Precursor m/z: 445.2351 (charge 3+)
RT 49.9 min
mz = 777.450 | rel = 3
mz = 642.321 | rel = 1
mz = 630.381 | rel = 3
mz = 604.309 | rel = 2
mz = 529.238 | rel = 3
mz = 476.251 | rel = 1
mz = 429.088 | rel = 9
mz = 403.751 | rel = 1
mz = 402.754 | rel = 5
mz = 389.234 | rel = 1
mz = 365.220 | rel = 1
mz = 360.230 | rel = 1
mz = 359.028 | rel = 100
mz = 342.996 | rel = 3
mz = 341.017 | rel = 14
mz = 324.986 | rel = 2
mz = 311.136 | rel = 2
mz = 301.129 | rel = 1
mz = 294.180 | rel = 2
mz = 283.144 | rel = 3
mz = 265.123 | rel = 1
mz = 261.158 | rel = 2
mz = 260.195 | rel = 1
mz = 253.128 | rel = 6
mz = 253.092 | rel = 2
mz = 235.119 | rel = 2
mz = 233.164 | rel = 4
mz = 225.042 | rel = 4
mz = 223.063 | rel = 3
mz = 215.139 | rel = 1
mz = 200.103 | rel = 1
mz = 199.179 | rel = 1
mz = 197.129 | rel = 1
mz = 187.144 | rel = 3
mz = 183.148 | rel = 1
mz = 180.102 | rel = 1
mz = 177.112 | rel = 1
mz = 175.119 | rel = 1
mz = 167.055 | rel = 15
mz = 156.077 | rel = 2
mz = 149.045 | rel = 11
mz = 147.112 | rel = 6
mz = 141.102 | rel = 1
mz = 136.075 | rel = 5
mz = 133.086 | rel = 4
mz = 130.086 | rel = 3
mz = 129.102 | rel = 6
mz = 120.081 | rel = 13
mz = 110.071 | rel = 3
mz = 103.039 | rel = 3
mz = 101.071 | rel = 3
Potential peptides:
  LYHDIAQQAFK	0.99
Mods: none | Elemental formula: C62H92N16O17 | Theoretical neutral mass: 1332.6826 Da | Explained intensity: 19% | Backbone bonds with an ion: 5 of 10 | Residues whose order the peaks leave open: L1-D4, A6-Q8
Peak labels: 147.11: y(1) +K; 294.18: y(2) +F; 365.22: y(3) +A; 529.24: b(4); 265.12: b(4)^2; 642.32: b(5) +I; 129.10: y(1)-H2O; 130.09: y(1)-NH3; 476.25: y(4)-NH3; 604.31: y(5)-NH3; 101.07: immonium Q; 110.07: immonium H; 120.08: immonium F; 136.08: immonium Y

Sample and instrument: The sample analysed here came from Homo sapiens. The sample: strain: HEK293T; material: cell lysate; extract: anti-FLAG immunoprecipitate, 3×FLAG peptide eluate; time: 48 h after transfection. Proteolysis: trypsin. Instrument and fragmentation method: Q Exactive HF, HCD.